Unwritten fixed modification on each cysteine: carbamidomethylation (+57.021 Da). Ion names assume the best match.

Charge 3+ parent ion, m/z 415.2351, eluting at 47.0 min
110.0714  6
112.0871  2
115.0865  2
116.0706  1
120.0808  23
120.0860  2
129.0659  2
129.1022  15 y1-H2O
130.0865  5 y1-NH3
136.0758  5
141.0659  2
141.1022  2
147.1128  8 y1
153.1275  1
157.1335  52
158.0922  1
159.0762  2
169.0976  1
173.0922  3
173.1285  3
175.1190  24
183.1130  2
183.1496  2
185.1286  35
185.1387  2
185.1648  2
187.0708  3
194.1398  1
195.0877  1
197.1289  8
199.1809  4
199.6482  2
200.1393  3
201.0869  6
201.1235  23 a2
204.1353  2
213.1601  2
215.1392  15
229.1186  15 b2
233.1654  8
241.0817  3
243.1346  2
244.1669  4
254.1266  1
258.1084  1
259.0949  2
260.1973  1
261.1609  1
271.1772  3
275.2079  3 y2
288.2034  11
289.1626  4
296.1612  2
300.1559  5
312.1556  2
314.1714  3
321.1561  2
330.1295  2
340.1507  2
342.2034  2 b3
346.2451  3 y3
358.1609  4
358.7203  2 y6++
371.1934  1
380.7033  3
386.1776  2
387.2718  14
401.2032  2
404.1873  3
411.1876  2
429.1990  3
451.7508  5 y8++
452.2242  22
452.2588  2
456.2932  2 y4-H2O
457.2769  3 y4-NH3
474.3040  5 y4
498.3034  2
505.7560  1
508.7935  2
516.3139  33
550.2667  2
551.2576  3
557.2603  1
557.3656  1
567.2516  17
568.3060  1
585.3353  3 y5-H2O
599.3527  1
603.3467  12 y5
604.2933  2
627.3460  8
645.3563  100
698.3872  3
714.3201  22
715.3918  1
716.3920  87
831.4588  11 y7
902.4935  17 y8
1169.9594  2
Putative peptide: VEIADIEQAKK
Chance of being right: 0.99
Next best: n/a
Error: +1.2 ppm; Intensity explained: 17%; Backbone bonds with an ion: 9 of 10; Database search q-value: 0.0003; Precursor neutral mass: 1242.683 Da

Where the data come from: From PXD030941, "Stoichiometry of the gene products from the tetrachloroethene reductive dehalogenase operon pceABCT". The sample was taken from Dehalobacter restrictus. Proteins were proteolysed with trypsin. Fragmentation: HCD; instrument: Orbitrap Exploris 480.